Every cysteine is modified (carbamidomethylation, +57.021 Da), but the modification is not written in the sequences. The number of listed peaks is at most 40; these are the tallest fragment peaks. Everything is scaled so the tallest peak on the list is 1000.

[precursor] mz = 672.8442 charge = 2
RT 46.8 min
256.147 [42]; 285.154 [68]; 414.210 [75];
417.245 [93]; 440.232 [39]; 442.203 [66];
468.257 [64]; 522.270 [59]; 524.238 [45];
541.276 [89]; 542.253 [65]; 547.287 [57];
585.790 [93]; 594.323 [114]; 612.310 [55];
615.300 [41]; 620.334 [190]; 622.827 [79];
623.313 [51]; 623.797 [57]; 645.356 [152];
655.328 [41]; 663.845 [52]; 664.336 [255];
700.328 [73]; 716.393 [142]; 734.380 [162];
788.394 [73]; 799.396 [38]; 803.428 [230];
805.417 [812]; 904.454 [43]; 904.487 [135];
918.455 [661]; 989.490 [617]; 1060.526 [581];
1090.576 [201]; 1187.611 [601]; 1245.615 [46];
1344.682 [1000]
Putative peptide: VGQAADSAVEELR
Match confidence: 99%
Alternatives: none
Theoretical neutral mass: 1343.6681 Da
Backbone bonds with an ion: 9 of 12
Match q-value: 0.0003
Protein match: Virion protein (A0A6M4B745)
Protein positions: 209-221
Ions assigned: 285.154 is b3, 417.245 is y3, 524.238 is b6-H2O, 542.253 is b6, 585.790 is y11-H2O^2+, 623.313 is y12^2+, 645.356 is y5, 663.845 is precursor-H2O^2+, 664.336 is precursor-NH3^2+, 700.328 is b8, 716.393 is y6, 799.396 is b9, 803.428 is y7, 918.455 is y8, 989.490 is y9, 1060.526 is y10, 1245.615 is y12, 1344.682 is precursor
Apparently also in the isolation window: TGPWVANSASTVR [z=2] - 541.276 is b5, 612.310 is b6, 620.334 is y6, 734.380 is y7, 805.417 is y8, 904.487 is y9, 1187.611 is y11

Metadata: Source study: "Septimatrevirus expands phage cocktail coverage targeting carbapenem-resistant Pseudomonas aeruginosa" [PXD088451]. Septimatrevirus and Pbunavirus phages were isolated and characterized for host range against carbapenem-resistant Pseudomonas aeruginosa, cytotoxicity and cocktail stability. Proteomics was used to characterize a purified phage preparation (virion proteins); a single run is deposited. Cleavage enzyme: trypsin. The experiment used timsTOF HT as its mass spectrometer.